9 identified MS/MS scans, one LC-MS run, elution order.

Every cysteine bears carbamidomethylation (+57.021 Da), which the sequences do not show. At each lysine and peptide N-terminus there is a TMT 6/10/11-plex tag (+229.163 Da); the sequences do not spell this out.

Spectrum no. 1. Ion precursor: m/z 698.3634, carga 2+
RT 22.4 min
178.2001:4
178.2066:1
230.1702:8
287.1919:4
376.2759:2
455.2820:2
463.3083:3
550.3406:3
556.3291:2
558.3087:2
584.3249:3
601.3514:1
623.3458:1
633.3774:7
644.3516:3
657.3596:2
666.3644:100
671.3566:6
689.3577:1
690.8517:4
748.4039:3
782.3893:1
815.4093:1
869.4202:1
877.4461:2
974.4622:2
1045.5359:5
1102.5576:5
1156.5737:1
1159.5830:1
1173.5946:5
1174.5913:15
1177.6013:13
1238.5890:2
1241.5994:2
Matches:
1. GPAEDM(+15.99)SSK: 90%
Theoretical neutral mass: 1394.7117 Da
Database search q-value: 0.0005
Identified fragments:
230.1702 → cleaved tag
287.1919 → b1
376.2759 → y1
455.2820 → b3
463.3083 → y2
550.3406 → y3
556.3291 → a4
584.3249 → b4
633.3774 → y4-CH4SO
666.3644 → precursor-CH4SO²⁺
689.3577 → precursor-H2O²⁺
748.4039 → y5-CH4SO
782.3893 → b6-CH4SO
869.4202 → b7-CH4SO
877.4461 → y6-CH4SO
1045.5359 → y8-CH4SO

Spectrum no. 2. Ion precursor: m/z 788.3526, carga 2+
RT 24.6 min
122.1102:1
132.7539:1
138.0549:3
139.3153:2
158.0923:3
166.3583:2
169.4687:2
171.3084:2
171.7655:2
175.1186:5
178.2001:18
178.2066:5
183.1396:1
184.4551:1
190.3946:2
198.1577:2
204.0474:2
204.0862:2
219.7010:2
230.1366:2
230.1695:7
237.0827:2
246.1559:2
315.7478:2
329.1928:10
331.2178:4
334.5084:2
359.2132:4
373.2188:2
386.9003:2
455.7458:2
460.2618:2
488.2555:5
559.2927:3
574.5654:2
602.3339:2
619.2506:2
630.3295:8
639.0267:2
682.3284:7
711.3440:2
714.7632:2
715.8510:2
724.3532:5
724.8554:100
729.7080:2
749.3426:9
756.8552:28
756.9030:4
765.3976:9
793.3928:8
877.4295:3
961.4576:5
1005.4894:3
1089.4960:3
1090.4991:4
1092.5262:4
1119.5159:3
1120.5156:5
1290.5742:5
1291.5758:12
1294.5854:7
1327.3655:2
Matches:
1. EEAAYM(+15.99)QDM(+15.99)AR: 90%
Theoretical neutral mass: 1574.6908 Da
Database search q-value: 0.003
Identified fragments:
158.0923 → y1-NH3
175.1186 → y1
230.1695 → cleaved tag
246.1559 → y2
329.1928 → y3-CH4SO
331.2178 → a1
359.2132 → b1
460.2618 → a2
488.2555 → b2
559.2927 → b3
602.3339 → a4
619.2506 → y5-NH3
630.3295 → b4
765.3976 → a5
793.3928 → b5
1119.5159 → b8-CH4SO

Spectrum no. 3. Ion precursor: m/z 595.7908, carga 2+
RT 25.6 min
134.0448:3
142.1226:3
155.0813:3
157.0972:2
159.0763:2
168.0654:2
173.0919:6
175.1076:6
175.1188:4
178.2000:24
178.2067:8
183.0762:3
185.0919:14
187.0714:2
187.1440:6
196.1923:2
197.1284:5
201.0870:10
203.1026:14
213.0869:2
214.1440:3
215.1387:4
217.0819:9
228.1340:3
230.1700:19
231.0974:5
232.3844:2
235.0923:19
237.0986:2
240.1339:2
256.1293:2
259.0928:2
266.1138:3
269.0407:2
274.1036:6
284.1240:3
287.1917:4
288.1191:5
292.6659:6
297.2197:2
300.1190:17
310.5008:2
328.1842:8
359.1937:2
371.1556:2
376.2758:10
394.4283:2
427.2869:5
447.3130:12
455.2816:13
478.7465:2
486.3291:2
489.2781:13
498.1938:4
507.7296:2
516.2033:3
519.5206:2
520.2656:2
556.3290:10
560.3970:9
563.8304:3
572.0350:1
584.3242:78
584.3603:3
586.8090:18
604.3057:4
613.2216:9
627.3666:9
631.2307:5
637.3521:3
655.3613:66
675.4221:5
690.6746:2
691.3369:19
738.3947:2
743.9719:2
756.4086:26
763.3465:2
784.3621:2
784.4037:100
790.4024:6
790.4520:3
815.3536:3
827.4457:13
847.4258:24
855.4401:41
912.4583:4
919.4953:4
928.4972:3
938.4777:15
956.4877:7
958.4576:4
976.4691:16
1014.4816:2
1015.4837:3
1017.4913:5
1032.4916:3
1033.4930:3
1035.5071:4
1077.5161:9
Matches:
1. GPAEAEATTD: 99%
Theoretical neutral mass: 1189.5666 Da
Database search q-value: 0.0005
Identified fragments:
134.0448 → y1
155.0813 → internal-AT-H2O
173.0919 → internal-AT
175.1076 → internal-TT-CO
183.0762 → internal-AE-H2O
185.0919 → internal-TT-H2O
201.0870 → internal-AE
203.1026 → internal-TT
217.0819 → y2-H2O
230.1700 → cleaved tag
235.0923 → y2
287.1917 → b1
427.2869 → a3
455.2816 → b3
556.3290 → a4
584.3242 → b4
627.3666 → a5
637.3521 → b5-H2O
655.3613 → b5
756.4086 → a6
784.4037 → b6
827.4457 → a7
855.4401 → b7
928.4972 → a8
938.4777 → b8-H2O
956.4877 → b8

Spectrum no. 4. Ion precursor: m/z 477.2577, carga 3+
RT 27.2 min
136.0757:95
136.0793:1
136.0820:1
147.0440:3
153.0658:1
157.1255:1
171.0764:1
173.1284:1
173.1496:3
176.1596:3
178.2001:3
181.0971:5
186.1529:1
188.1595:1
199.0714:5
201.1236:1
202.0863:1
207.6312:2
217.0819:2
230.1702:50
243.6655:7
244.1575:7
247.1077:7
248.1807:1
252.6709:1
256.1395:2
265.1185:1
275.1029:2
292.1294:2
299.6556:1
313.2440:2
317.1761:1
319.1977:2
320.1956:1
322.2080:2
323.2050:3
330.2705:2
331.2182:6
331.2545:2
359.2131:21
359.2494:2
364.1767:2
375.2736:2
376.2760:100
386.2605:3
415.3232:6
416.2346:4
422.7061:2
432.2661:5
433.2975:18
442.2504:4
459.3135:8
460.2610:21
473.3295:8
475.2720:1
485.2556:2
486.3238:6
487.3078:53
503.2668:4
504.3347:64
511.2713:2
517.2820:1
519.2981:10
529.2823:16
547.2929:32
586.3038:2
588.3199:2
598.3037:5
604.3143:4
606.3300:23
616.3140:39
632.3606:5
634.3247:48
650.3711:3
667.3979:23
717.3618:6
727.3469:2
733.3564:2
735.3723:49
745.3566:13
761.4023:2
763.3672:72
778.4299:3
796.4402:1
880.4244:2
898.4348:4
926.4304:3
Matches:
1. ETSSEYQK: 99%
Theoretical neutral mass: 1428.7502 Da
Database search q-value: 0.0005
Identified fragments:
136.0757 → immonium Y
199.0714 → internal-SE-H2O
217.0819 → internal-SE
230.1702 → cleaved tag
244.1575 → y2-NH3²⁺
252.6709 → y2²⁺
292.1294 → internal-YQ
331.2182 → a1
359.2131 → b1
359.2494 → y1-NH3
376.2760 → y1
432.2661 → a2
442.2504 → b2-H2O
460.2610 → b2
486.3238 → y2-H2O
487.3078 → y2-NH3
504.3347 → y2
519.2981 → a3
529.2823 → b3-H2O
547.2929 → b3
606.3300 → a4
616.3140 → b4-H2O
634.3247 → b4
650.3711 → y3-NH3
667.3979 → y3
735.3723 → a5
745.3566 → b5-H2O
763.3672 → b5
778.4299 → y4-H2O
796.4402 → y4
898.4348 → a6
926.4304 → b6

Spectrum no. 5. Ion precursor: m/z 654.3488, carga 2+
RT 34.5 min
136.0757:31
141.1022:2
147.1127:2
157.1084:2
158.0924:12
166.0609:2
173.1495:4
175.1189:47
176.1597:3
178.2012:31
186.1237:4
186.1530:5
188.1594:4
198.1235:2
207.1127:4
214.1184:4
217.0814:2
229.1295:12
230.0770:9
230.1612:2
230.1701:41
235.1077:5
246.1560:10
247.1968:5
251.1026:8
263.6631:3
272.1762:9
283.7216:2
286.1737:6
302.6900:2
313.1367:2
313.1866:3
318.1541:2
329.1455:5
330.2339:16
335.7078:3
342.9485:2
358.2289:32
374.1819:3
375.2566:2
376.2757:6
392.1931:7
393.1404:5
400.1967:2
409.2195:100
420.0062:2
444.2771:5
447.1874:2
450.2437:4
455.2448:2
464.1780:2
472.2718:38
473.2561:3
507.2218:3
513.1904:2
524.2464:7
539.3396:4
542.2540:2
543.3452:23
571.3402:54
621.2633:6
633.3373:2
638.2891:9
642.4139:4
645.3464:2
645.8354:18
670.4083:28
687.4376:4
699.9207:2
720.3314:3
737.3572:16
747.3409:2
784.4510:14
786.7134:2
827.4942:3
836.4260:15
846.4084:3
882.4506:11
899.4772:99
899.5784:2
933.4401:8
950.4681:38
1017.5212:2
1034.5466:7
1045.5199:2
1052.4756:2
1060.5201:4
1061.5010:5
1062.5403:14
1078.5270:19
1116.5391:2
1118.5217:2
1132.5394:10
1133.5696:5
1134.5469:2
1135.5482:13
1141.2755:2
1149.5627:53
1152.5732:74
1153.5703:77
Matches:
1. QNVVNDYAR: 99%
Theoretical neutral mass: 1306.6833 Da
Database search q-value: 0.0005
Identified fragments:
136.0757 → immonium Y
157.1084 → y1-H2O
158.0924 → y1-NH3
175.1189 → y1
186.1237 → internal-NV-CO
207.1127 → internal-YA-CO
214.1184 → internal-NV
229.1295 → y2-NH3
230.0770 → internal-ND
230.1701 → cleaved tag
235.1077 → internal-YA
246.1560 → y2
313.1866 → internal-NVV
329.1455 → internal-VND
330.2339 → a1
358.2289 → b1
392.1931 → y3-NH3
393.1404 → internal-NDY
409.2195 → y3
444.2771 → a2
455.2448 → b2-NH3
464.1780 → internal-NDYA
472.2718 → b2
507.2218 → y4-NH3
524.2464 → y4
543.3452 → a3
571.3402 → b3
621.2633 → y5-NH3
638.2891 → y5
642.4139 → a4
645.3464 → precursor-H2O²⁺
645.8354 → precursor-NH3²⁺
670.4083 → b4
720.3314 → y6-NH3
737.3572 → y6
784.4510 → b5
836.4260 → y7
882.4506 → b6-NH3
899.4772 → b6
933.4401 → y8-NH3
950.4681 → y8
1034.5466 → a7
1045.5199 → b7-NH3
1062.5403 → b7
1133.5696 → b8

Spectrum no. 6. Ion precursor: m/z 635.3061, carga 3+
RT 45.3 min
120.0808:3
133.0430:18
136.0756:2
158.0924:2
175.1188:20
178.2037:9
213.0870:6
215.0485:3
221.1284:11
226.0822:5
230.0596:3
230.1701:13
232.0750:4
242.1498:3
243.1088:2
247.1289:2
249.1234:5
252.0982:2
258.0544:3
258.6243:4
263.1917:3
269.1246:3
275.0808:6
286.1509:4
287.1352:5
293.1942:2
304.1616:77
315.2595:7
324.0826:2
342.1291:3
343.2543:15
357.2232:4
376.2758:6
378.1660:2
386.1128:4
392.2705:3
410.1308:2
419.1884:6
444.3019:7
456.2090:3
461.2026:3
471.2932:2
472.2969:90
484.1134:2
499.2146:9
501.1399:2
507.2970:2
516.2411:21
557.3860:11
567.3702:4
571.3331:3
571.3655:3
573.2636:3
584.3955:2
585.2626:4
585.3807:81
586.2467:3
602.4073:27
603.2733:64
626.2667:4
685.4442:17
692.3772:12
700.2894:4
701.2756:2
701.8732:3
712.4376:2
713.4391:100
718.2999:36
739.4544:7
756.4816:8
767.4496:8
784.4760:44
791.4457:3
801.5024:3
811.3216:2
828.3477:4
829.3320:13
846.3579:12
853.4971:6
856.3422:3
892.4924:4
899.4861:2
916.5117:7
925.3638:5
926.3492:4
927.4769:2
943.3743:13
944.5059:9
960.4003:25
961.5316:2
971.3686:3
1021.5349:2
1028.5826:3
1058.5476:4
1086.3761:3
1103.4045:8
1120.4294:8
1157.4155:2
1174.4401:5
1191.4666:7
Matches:
1. IELQACNQDSPDER: 99%
Theoretical neutral mass: 1902.8944 Da
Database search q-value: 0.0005
Identified fragments:
133.0430 → immonium C(cam)
158.0924 → y1-NH3
175.1188 → y1
213.0870 → internal-PD
230.1701 → cleaved tag
232.0750 → internal-AC
242.1498 → internal-LQ
243.1088 → internal-NQ
258.6243 → y4²⁺
275.0808 → internal-CN
286.1509 → y2-H2O
287.1352 → y2-NH3
304.1616 → y2
315.2595 → a1
342.1291 → internal-PDE
343.2543 → b1
419.1884 → y3
444.3019 → a2
472.2969 → b2
499.2146 → y4-NH3
516.2411 → y4
557.3860 → a3
567.3702 → b3-H2O
585.2626 → y5-H2O
585.3807 → b3
586.2467 → y5-NH3
603.2733 → y5
685.4442 → a4
700.2894 → y6-H2O
701.2756 → y6-NH3
713.4391 → b4
718.2999 → y6
756.4816 → a5
767.4496 → b5-NH3
784.4760 → b5
828.3477 → y7-H2O
829.3320 → y7-NH3
846.3579 → y7
916.5117 → a6
927.4769 → b6-NH3
943.3743 → y8-NH3
944.5059 → b6
960.4003 → y8
1058.5476 → b7
1103.4045 → y9-NH3
1120.4294 → y9
1174.4401 → y10-NH3
1191.4666 → y10

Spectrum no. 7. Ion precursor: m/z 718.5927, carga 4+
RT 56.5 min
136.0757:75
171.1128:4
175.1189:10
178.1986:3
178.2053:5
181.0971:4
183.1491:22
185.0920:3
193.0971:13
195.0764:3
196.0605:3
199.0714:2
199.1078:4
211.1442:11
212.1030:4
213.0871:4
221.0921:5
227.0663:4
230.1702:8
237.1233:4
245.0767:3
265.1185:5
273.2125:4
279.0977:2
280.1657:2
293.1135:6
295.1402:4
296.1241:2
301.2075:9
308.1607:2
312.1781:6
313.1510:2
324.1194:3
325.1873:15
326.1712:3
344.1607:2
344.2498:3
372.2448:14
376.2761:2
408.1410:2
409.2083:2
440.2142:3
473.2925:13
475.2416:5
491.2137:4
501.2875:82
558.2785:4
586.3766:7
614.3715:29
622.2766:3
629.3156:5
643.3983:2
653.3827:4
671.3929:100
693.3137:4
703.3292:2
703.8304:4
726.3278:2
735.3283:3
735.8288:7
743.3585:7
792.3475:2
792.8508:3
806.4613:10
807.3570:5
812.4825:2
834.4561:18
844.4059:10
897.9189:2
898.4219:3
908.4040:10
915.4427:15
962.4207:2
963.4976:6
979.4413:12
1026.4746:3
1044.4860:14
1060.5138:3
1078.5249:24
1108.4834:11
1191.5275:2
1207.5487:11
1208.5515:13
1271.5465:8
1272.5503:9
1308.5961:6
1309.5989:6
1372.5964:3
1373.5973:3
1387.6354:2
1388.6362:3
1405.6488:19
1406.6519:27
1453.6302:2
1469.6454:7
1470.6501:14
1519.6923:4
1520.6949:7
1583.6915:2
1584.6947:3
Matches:
1. AAEIGYEDPINPTYEATNAM(+15.99)YHR: 99%
Theoretical neutral mass: 2870.3384 Da
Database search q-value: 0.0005
Identified fragments:
136.0757 → immonium Y
171.1128 → internal-IG
175.1189 → y1
181.0971 → internal-PT-H2O
183.1491 → internal-PI-CO
185.0920 → internal-DP-CO
193.0971 → internal-GY-CO
199.1078 → internal-PT
211.1442 → internal-PI
212.1030 → internal-NP
213.0871 → internal-DP
221.0921 → internal-GY
227.0663 → internal-ED-H2O
230.1702 → cleaved tag
237.1233 → internal-TY-CO
245.0767 → internal-ED
265.1185 → internal-TY
273.2125 → a1
293.1135 → internal-YE
295.1402 → internal-NPT-H2O
301.2075 → b1
312.1781 → y2
313.1510 → internal-NPT
325.1873 → internal-PIN
326.1712 → internal-DPI
344.2498 → a2
372.2448 → b2
408.1410 → internal-YED
440.2142 → internal-DPIN
473.2925 → a3
475.2416 → y3
491.2137 → internal-PTYE
501.2875 → b3
558.2785 → y4-CH4SO
586.3766 → a4
614.3715 → b4
622.2766 → y4
629.3156 → y5-CH4SO
643.3983 → a5
653.3827 → b5-H2O
671.3929 → b5
693.3137 → y5
703.3292 → y12-CH4SO²⁺
726.3278 → y12-H2O²⁺
735.3283 → y12²⁺
743.3585 → y6-CH4SO
792.3475 → y13²⁺
792.8508 → y13²⁺ isotope
806.4613 → a6
807.3570 → y6
834.4561 → b6
844.4059 → y7-CH4SO
908.4040 → y7
915.4427 → y8-CH4SO
962.4207 → y8-NH3
963.4976 → b7
979.4413 → y8
1044.4860 → y9-CH4SO
1060.5138 → b8-H2O
1078.5249 → b8
1108.4834 → y9
1207.5487 → y10-CH4SO
1208.5515 → y10-CH4SO isotope
1271.5465 → y10
1272.5503 → y10 isotope
1308.5961 → y11-CH4SO
1309.5989 → y11-CH4SO isotope
1372.5964 → y11
1373.5973 → y11 isotope
1405.6488 → y12-CH4SO
1406.6519 → y12-CH4SO isotope
1469.6454 → y12
1519.6923 → y13-CH4SO
1583.6915 → y13
1584.6947 → y13 isotope

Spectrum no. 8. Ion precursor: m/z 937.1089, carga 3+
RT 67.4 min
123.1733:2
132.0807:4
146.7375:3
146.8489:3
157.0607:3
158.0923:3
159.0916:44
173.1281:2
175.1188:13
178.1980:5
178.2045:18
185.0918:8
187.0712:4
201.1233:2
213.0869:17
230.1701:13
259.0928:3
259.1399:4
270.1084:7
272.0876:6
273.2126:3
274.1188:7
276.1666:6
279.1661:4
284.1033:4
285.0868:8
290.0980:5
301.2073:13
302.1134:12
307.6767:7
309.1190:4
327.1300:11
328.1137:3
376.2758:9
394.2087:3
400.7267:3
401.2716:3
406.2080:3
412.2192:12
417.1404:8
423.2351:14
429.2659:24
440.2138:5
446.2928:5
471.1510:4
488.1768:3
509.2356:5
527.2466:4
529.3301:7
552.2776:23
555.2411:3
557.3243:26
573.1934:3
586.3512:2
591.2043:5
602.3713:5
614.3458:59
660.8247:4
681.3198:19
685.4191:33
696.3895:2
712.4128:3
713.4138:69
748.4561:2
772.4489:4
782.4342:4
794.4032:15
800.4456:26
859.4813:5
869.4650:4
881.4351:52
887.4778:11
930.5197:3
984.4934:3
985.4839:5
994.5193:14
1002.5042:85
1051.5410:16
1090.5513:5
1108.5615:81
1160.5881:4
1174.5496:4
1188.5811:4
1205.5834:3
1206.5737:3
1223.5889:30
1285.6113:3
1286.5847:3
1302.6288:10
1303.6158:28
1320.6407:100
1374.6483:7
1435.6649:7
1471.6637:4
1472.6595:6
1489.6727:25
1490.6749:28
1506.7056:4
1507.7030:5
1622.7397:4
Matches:
1. AQQGVSSDWDADPDGGLSLEEFTR: 99%
Theoretical neutral mass: 2808.3041 Da
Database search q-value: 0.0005
Identified fragments:
158.0923 → y1-NH3
159.0916 → immonium W
173.1281 → internal-LS-CO
175.1188 → y1
185.0918 → internal-DP-CO
187.0712 → internal-DA
201.1233 → internal-LS
213.0869 → internal-DP
230.1701 → cleaved tag
259.0928 → internal-EE
259.1399 → y2-NH3
270.1084 → internal-PDG
272.0876 → internal-SSD-H2O
273.2126 → a1
274.1188 → internal-DW-CO
276.1666 → y2
290.0980 → internal-SSD
301.2073 → b1
302.1134 → internal-DW
327.1300 → internal-PDGG
328.1137 → internal-DPD
401.2716 → a2
406.2080 → y3-NH3
417.1404 → internal-DWD
423.2351 → y3
429.2659 → b2
440.2138 → internal-PDGGL
488.1768 → internal-DWDA
527.2466 → internal-PDGGLS
529.3301 → a3
552.2776 → y4
557.3243 → b3
586.3512 → a4
614.3458 → b4
660.8247 → y12²⁺
681.3198 → y5
685.4191 → a5
696.3895 → b5-NH3
713.4138 → b5
772.4489 → a6
782.4342 → b6-H2O
794.4032 → y6
800.4456 → b6
859.4813 → a7
869.4650 → b7-H2O
881.4351 → y7
887.4778 → b7
984.4934 → b8-H2O
985.4839 → b8-NH3
994.5193 → y8
1002.5042 → b8
1051.5410 → y9
1090.5513 → y10-H2O
1108.5615 → y10
1160.5881 → a9
1188.5811 → b9
1205.5834 → y11-H2O
1206.5737 → y11-NH3
1223.5889 → y11
1285.6113 → b10-H2O
1286.5847 → b10-NH3
1302.6288 → y12-H2O
1303.6158 → b10
1320.6407 → y12
1374.6483 → b11
1435.6649 → y13
1471.6637 → b12-H2O
1472.6595 → b12-NH3
1489.6727 → b12
1490.6749 → b12 isotope
1506.7056 → y14
1507.7030 → y14 isotope

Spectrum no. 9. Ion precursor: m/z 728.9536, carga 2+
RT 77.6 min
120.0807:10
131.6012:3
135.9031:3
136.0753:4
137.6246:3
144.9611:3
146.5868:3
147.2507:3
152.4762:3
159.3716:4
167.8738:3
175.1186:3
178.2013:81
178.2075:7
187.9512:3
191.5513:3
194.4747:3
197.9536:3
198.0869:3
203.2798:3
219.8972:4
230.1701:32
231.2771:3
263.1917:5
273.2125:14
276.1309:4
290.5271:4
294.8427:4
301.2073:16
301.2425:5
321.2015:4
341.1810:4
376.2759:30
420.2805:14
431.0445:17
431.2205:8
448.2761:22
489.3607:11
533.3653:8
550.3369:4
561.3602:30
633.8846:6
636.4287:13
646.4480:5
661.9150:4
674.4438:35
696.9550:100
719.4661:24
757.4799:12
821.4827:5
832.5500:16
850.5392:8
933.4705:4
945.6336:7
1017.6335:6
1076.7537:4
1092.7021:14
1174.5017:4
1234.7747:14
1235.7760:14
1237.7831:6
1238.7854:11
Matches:
1. AFLLM(+15.99)FIK: 99%
Theoretical neutral mass: 1455.8929 Da
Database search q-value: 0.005
Identified fragments:
120.0807 → immonium F
230.1701 → cleaved tag
273.2125 → a1
301.2073 → b1
376.2759 → y1
420.2805 → a2
448.2761 → b2
489.3607 → y2
533.3653 → a3
561.3602 → b3
636.4287 → y3
646.4480 → a4
674.4438 → b4
696.9550 → precursor-CH4SO²⁺
719.4661 → y4-CH4SO
757.4799 → b5-CH4SO
821.4827 → b5
832.5500 → y5-CH4SO
945.6336 → y6-CH4SO
1017.6335 → b7-CH4SO
1092.7021 → y7-CH4SO

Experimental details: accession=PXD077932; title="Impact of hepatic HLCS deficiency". The biological source of the sample is Mus musculus. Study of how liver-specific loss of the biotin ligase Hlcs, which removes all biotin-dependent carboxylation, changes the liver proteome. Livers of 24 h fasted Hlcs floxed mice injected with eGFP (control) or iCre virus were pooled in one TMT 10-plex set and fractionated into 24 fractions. Sample details: run type: fraction series; material: liver; genotype: Hlcs floxed; time: 24 h fasted; tmt mix: eGFP-injected control and iCre-injected Hlcs liver knockout; fraction: 22. Protein digestion was performed with trypsin. Fragmentation: HCD; instrument: Orbitrap Fusion Lumos.